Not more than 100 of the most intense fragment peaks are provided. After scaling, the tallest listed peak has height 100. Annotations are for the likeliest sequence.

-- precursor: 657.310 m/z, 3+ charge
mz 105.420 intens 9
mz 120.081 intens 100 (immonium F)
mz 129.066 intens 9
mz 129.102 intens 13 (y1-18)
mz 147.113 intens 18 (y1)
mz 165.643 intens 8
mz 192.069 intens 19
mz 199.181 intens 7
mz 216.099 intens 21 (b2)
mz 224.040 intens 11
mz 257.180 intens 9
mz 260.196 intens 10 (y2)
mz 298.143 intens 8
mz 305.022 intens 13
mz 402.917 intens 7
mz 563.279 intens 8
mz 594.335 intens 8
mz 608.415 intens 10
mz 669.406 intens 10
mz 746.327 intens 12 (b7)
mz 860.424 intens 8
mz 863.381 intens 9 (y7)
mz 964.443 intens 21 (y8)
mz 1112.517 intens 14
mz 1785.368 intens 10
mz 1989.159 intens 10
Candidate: TNESSNLIFTNMNDELK 90%
Explained intensity: 54% | Cleavages seen: 6 of 16 | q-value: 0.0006 | Protein: ABC transporter permease YtrF (ytrF, O35005) | Position in protein: 105-121 | Measured neutral mass: 1968.908 Da

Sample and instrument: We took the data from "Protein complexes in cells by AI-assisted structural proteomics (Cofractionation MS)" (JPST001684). Source organism: Bacillus subtilis subsp. subtilis str. 168. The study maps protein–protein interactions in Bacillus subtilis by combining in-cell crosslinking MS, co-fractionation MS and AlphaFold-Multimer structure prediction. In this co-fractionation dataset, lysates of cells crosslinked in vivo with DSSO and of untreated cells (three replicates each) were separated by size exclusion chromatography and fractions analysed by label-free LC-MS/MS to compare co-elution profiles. Digestion: trypsin. Instrument of acquisition: Q Exactive.